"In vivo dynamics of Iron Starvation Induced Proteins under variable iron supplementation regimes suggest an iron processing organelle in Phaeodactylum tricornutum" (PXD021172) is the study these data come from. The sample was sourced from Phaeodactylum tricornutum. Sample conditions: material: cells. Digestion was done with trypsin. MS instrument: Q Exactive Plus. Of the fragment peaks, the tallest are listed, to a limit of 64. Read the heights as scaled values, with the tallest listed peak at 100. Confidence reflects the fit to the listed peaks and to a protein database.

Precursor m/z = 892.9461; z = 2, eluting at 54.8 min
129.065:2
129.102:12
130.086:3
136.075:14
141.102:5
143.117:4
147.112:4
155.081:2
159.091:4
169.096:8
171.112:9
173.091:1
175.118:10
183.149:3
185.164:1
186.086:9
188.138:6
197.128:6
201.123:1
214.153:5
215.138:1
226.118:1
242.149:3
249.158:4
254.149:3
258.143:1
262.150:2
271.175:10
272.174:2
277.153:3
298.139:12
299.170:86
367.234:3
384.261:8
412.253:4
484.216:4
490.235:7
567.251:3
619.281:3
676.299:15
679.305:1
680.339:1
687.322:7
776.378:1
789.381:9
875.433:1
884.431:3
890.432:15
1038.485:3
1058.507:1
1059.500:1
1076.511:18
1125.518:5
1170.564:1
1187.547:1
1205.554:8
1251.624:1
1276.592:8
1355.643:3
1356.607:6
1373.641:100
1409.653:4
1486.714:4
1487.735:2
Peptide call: LGQIPAEWTLGENNSR (confidence 99%)
Modified residues: none
Molecular formula: C77H121N23O26
Monoisotopic mass: 1783.8853 Da
Precursor mass error: -4.3 ppm
Matched intensity: 81%
Cleavages seen: 13 of 15
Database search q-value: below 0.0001
Protein match: tryptophan synthase (PTTT1_LOCUS4476, A0A8J9X0N1)
Protein positions: 4-19
Order not fixed by the main ion series: L1-G2
Peak labels:
- 141.10: internal PA-CO
- 143.12: a2
- 159.09: Imm-W
- 169.10: internal PA
- 171.11: b2
- 175.12: y1
- 186.09: internal GQ
- 197.13: internal TL-H2O
- 214.15: internal QI-CO
- 215.14: internal TL
- 242.15: internal QI
- 262.15: y2
- 271.18: a3
- 298.14: internal PAE
- 299.17: b3
- 384.26: a4
- 412.25: b4
- 484.22: internal PAEW
- 490.24: y4
- 619.28: y5
- 676.30: y6
- 687.32: y12^2+
- 789.38: y7
- 884.43: prec-NH3^2+
- 890.43: y8
- 1058.51: y9-H2O
- 1076.51: y9
- 1187.55: y10-H2O
- 1205.55: y10
- 1276.59: y11
- 1355.64: y12-H2O
- 1356.61: y12-NH3
- 1373.64: y12
- 1486.71: y13